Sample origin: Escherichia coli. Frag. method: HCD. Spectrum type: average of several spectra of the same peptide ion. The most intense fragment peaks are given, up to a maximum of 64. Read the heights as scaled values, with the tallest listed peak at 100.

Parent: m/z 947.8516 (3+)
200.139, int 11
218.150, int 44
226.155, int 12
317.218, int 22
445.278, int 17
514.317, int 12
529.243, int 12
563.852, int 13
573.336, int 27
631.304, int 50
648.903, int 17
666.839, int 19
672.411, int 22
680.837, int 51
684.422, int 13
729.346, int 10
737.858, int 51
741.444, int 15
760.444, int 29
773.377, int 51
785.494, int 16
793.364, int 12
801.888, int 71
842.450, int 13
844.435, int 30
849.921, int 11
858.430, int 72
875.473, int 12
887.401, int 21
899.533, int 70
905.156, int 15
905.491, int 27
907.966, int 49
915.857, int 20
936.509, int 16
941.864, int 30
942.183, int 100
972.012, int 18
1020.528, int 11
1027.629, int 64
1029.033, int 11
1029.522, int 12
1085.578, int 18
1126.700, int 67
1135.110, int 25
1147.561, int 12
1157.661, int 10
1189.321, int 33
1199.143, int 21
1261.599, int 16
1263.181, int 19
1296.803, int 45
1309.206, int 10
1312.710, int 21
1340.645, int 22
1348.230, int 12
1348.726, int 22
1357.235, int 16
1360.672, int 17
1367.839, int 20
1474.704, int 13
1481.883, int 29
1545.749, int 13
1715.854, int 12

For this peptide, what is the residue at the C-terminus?
K, that is, lysine.

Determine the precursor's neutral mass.
2840.533 Da, from (m/z − 1.00728) × 3.

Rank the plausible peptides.
KPGMDRSDLFNVNAGIVKNLVQQVAK
ID confidence: near certain
Alternative assignments: nothing close

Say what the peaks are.
p-NH3^3 942.18, b16^2 858.43, b15^2 801.89, y8 899.53, y10 1126.70, y9 1027.63, b14^2 773.38, b13^2 737.86, b12^2 680.84, b11^2 631.30, b17^2 907.97, y12 1296.80, y2 218.15, y14 1481.88, y5 573.34, y25^3 M+1 905.49, b21^2 1135.11, y3 317.22, y6 672.41, y25-NH3^2 1348.73, b22^2 1199.14, b24^2 1312.71, b8 887.40, y13 1367.84, b23^2 1263.18, b20^2 1085.58, b18^2 972.01, y4 445.28, b12 1360.67, y12^2 648.90, y25^2 1357.24, y7 785.49, b11 1261.60, y25^3 905.16, y14^2 741.44, b13 1474.70, y13^2 684.42, y10^2 563.85, b14 1545.75, y9^2 514.32, b10 1147.56, b5 529.24, b2 226.16, b25^2 1348.23, b19^2 M+1 1029.52, b16 1715.85, y2-H2O 200.14, b19-NH3^2 1020.53, b16-NH3^2 849.92, b19^2 1029.03, b13-NH3^2 729.35